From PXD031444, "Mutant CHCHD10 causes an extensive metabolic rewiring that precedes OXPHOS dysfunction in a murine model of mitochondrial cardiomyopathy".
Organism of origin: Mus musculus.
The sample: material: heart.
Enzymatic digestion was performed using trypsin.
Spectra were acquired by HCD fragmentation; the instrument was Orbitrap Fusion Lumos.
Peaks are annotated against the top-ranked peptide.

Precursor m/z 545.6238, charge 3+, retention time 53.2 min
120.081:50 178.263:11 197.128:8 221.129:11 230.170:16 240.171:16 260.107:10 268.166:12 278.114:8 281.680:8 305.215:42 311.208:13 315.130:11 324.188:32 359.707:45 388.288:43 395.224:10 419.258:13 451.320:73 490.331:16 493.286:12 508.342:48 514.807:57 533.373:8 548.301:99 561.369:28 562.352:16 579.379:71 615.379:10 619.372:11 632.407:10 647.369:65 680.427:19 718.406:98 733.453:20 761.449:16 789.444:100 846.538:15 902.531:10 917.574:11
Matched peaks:
y1: 451.320
y2: 579.379
y3: 680.427
b2: 260.107
y2-H2O: 561.369
y2-NH3: 562.352
y2-NH3²⁺: 281.680
F immonium: 120.081
intact tag: 305.215
Candidates:
1) VC(cam)NYGLTFTQK(tmtpro) [85%]
Mods: carbamidomethylation on C2 and a TMTpro tag on K11
Theoretical neutral mass: 1633.8459 Da
Protein's organism: Mus musculus
Precursor neutral mass: 1633.850 Da